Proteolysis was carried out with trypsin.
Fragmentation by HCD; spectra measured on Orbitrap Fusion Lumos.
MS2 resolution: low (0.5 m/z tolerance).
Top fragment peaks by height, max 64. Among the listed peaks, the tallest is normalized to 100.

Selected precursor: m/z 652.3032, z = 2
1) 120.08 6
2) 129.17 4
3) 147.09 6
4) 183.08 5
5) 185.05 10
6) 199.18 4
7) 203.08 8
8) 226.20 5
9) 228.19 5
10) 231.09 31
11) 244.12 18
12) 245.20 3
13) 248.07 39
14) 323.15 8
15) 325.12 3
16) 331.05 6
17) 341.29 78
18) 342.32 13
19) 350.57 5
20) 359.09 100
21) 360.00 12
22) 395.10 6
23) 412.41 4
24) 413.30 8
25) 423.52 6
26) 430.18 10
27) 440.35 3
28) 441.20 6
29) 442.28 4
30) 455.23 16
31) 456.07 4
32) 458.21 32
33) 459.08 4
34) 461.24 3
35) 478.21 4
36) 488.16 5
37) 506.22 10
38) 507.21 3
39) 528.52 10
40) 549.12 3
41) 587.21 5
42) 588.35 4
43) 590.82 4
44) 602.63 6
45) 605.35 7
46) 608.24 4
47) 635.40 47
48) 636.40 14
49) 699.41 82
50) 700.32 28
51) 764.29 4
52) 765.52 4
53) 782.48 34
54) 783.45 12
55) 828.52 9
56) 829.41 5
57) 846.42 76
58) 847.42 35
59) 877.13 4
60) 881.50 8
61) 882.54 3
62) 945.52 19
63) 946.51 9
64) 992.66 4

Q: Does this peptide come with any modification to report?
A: Yes, namely oxidation on M7.

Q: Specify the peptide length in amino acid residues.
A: 11 residues long.

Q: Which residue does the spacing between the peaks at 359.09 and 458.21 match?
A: gap=99.12; residue=valine (V); residue mass=99.07

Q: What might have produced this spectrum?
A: {"DDQVFPM(ox)NPPK": 0.99}

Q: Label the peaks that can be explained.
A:
Imm-F: 120.08
y1-H2O: 129.17
y1: 147.09
a2: 203.08
y2-H2O: 226.20
b2: 231.09
y2: 244.12
y3-H2O: 323.15
a3: 331.05
y3: 341.29
b3: 359.09
b3 iso1: 360.00
a4: 430.18
b4-NH3: 441.20
y4: 455.23
y4 iso1: 456.07
b4: 458.21
b4 iso1: 459.08
b5-H2O: 587.21
b5: 605.35
y6: 699.41
y6 iso1: 700.32
y7: 846.42
y7 iso1: 847.42
y8: 945.52
y8 iso1: 946.51

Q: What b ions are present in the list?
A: b2, b3, b4 and b5.

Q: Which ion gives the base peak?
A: m/z 359.09 represents b3, namely the first 3 residues (DDQ), charge 1+.

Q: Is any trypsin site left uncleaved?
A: No missed sites.